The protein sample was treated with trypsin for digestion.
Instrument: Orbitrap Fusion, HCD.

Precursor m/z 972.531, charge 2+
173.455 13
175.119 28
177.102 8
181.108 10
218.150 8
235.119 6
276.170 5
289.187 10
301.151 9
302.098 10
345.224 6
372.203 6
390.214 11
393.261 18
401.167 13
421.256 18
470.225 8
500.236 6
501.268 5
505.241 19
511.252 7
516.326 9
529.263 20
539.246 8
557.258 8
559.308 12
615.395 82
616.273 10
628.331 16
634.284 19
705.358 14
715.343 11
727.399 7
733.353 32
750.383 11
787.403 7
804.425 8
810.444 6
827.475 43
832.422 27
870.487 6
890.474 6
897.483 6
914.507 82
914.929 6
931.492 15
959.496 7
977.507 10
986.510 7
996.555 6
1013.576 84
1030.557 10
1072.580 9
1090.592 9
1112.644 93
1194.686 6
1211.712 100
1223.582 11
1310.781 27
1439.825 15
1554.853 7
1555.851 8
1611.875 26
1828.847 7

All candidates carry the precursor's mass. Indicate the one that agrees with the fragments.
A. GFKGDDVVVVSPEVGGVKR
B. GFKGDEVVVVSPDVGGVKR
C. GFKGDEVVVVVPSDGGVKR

B, sequence GFKGDEVVVVSPDVGGVKR.

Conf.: 0.99
Peak assignments:
ion	m/z
y1	175.119
a2	177.102
FK internal	276.170
KGD internal	301.151
GDE internal	302.098
b4-H2O	372.203
b4	390.214
GDEV internal	401.167
b5	505.241
y5	516.326
y6	615.395
b6-H2O	616.273
b6	634.284
a7	705.358
b7-H2O	715.343
b7	733.353
a8	804.425
y8-NH3	810.444
y8	827.475
b8	832.422
y17++	870.487
y9-NH3	897.483
y9	914.507
b9	931.492
y10-NH3	996.555
y10	1013.576
b10	1030.557
y11	1112.644
y12-NH3	1194.686
y12	1211.712
y13	1310.781
y14	1439.825
y15	1554.853
y15 M+1	1555.851
y16	1611.875
Probable co-eluting peptide: VLAHPASVDSIPTSANQEDHVSMGSVAAK, 3+, precursor 973.48. Ions: y2 218.150, y3 289.187, b4 421.256, y8 750.383, b9 890.474, b10 977.507, y10 986.510, b11 1090.592, y18 1828.847